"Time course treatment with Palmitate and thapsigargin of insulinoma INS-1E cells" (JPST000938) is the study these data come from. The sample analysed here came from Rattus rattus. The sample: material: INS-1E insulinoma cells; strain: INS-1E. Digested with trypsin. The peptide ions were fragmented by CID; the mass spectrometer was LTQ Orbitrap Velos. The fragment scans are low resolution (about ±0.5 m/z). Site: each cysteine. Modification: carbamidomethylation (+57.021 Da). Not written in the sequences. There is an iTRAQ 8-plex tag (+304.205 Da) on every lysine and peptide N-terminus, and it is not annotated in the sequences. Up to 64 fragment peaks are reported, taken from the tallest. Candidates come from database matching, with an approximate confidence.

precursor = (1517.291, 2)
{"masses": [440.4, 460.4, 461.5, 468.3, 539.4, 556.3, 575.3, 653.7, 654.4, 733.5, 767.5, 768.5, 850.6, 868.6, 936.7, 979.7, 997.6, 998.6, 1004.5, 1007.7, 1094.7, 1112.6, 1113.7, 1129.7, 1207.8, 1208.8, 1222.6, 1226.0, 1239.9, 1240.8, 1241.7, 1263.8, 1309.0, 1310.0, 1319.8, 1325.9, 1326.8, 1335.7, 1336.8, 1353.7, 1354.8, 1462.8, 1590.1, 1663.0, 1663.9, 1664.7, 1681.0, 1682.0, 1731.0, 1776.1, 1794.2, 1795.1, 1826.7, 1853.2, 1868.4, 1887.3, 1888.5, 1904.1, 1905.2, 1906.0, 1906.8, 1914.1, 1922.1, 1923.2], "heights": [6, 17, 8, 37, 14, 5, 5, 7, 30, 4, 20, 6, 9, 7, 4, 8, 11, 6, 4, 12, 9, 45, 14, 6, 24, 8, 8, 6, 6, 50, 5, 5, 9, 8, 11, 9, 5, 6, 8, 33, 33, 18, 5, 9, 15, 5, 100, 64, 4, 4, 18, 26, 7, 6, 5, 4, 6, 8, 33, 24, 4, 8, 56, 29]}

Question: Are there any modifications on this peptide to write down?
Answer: None.

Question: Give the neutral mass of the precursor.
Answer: 3032.567 Da, from (m/z − 1.00728) × 2.

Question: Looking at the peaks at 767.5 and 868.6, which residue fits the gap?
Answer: Subtraction gives 101.1, which matches the residue mass of threonine (T) (101.0).

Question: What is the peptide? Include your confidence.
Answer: YADLTEDQLPSCESLKDTIAR
Est. probability: 99%

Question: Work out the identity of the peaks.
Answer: a1+ = 440.4, y4+ = 460.4, b1+ = 468.3, b2+ = 539.4, y5+ = 575.3, b3+ = 654.4, b4+ = 767.5, b4+ isotope = 768.5, b5-H2O+ = 850.6, b5+ = 868.6, b6-H2O+ = 979.7, b6+ = 997.6, b6+ isotope = 998.6, y6+ = 1007.7, b7-H2O+ = 1094.7, b7+ = 1112.6, b7+ isotope = 1113.7, y8+ = 1207.8, y8+ isotope = 1208.8, b8-H2O+ = 1222.6, b8+ = 1240.8, b8+ isotope = 1241.7, y9-NH3+ = 1319.8, a9+ = 1325.9, b9-H2O+ = 1335.7, b9+ = 1353.7, b9+ isotope = 1354.8, y12-H2O+ = 1663.0, y12-NH3+ = 1663.9, y12+ = 1681.0, y12+ isotope = 1682.0, y13-H2O+ = 1776.1, y13+ = 1794.2, y14-H2O+ = 1904.1, b14+ = 1914.1, y14+ = 1922.1, y14+ isotope = 1923.2

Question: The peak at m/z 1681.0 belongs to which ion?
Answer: m/z 1681.0 is y12+: the last 12 residues (PSCESLKDTIAR), charge 1+.

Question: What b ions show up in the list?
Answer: b1, b2, b3, b4, b5, b6, b7, b8, b9 and b14.

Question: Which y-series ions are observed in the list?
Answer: y4, y5, y6, y8, y12, y13 and y14.